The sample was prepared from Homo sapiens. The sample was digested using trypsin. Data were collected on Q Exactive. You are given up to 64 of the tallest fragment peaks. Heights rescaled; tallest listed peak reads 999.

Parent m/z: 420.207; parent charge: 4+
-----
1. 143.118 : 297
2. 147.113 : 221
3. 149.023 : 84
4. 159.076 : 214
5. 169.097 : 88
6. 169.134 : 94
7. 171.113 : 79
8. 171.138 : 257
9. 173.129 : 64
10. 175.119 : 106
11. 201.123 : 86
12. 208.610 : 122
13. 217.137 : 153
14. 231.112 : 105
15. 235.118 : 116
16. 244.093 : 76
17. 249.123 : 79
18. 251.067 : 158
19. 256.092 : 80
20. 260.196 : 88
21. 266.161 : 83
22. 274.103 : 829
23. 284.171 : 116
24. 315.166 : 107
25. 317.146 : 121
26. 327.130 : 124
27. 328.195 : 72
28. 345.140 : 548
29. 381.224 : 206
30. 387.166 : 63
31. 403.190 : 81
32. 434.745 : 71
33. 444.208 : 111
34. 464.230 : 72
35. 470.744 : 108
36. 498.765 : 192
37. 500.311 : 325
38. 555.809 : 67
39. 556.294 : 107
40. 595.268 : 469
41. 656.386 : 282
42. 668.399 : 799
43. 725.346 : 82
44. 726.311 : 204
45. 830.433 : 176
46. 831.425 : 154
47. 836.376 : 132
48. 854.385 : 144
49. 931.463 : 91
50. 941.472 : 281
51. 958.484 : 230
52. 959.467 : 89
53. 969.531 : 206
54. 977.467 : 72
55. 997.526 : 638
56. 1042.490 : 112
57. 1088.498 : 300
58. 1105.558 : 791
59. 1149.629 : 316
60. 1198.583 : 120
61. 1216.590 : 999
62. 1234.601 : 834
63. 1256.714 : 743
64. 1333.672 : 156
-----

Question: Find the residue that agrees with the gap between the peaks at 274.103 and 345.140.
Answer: Observed difference: 71.037. Matching residue: alanine (A). Residue mass: 71.037.

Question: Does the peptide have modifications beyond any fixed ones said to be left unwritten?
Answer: Yes. Modification entry: propionamide on C9.

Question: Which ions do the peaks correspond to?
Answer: 147.113 = y1, 284.171 = y2, 381.224 = y3, 656.386 = y5, 830.433 = y6, 958.484 = y7, 1105.558 = y8, 1234.601 = y9, 1333.672 = y10, 159.076 = b2, 274.103 = b3, 345.140 = b4, 444.208 = b5, 266.161 = y2-H2O, 941.472 = y7-NH3, 1216.590 = y9-H2O, 256.092 = b3-H2O, 327.130 = b4-H2O, 317.146 = a4, 143.118 = int(AV-CO), 171.113 = int(AV), 235.118 = int(PH), 244.093 = int(GDA)

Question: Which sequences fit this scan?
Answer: TGDAVEFQC(+71.04)KFPHK
ID confidence: probable, 90%

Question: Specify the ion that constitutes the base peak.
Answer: The peak at m/z 1216.590 comes from y9-H2O, that is, the last 9 residues (EFQCKFPHK), charge 1+ after loss of water.

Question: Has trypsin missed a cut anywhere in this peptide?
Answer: 1 found, after K10.